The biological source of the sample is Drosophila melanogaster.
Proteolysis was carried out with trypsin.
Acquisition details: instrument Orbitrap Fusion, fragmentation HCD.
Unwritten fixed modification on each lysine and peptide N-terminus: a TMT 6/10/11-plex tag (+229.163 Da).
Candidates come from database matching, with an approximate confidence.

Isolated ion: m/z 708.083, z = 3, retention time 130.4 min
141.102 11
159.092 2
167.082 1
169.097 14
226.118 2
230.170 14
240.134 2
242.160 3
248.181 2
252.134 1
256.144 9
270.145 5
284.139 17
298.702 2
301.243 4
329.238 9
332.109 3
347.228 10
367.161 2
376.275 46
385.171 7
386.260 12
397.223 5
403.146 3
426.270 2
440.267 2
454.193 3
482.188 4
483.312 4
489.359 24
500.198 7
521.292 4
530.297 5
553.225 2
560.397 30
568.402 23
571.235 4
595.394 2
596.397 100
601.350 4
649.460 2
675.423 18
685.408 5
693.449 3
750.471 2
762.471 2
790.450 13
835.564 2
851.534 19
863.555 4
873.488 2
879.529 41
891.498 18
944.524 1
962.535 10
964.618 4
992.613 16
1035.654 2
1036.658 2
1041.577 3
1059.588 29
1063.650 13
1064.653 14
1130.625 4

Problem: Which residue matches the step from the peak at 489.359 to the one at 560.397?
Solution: The two peaks differ by 71.038; this matches alanine (A), residue mass 71.037.

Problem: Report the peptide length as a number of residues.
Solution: 16 amino acid residues.

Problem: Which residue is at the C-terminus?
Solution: Residue: lysine (K).

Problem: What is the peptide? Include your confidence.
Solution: VGPLPWLAPATDDAIK [99%]

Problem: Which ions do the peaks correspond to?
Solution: 141.102 internal-AP-CO | 159.092 imm W | 169.097 internal-AP | 230.170 cleaved tag | 240.134 internal-APA | 252.134 internal-PAT-H2O | 256.144 internal-PW-CO | 270.145 internal-PAT | 284.139 internal-PW | 301.243 a1 | 329.238 b1 | 332.109 internal-TDD | 376.275 y1 | 385.171 internal-PATD | 386.260 b2 | 397.223 internal-LPW | 403.146 internal-ATDD | 483.312 b3 | 489.359 y2 | 500.198 internal-PATDD | 521.292 y8-H2O²⁺ | 530.297 y8²⁺ | 560.397 y3 | 568.402 a4 | 571.235 internal-PATDDA | 596.397 b4 | 675.423 y4 | 693.449 b5 | 790.450 y5 | 851.534 a6 | 873.488 y6-H2O | 879.529 b6 | 891.498 y6 | 944.524 y7-H2O | 962.535 y7 | 964.618 a7 | 992.613 b7 | 1035.654 a8 | 1036.658 a8 isotope | 1041.577 y8-H2O | 1059.588 y8 | 1063.650 b8 | 1064.653 b8 isotope | 1130.625 y9

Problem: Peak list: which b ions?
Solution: b1, b2, b3, b4, b5, b6, b7 and b8.

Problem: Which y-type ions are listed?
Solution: y1, y2, y3, y4, y5, y6, y7, y8 and y9.

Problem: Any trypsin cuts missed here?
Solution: Zero missed sites.